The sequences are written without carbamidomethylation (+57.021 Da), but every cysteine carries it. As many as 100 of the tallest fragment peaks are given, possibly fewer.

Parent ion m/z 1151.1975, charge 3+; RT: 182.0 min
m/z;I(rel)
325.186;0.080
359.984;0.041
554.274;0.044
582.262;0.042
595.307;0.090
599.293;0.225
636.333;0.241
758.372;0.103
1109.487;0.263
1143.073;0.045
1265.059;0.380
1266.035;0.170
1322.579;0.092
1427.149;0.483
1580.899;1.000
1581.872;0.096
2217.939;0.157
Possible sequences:
* IANNWPLNPVDPSSMYGGTDKGYTDYPTYKS [tentative, 60%]
Peaks accounted for:
325.186: int. PLN
582.262: b5-NH3+
595.307: y5+
599.293: b5+
636.333: int. PLNPVD
758.372: y6+
1109.487: y20++
1265.059: y23++
1427.149: y26++

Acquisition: Sampled organism(s): Pseudomonas putida KT2440. Recorded for this sample: strain: PaW85 (KT2440 isogenic); material: whole cells; genotype: truA deletion; medium: M9 glucose + casamino acids; time: mid-log phase. Enzymatic digestion was performed using trypsin. Measurements were performed with LTQ Orbitrap XL as the instrument.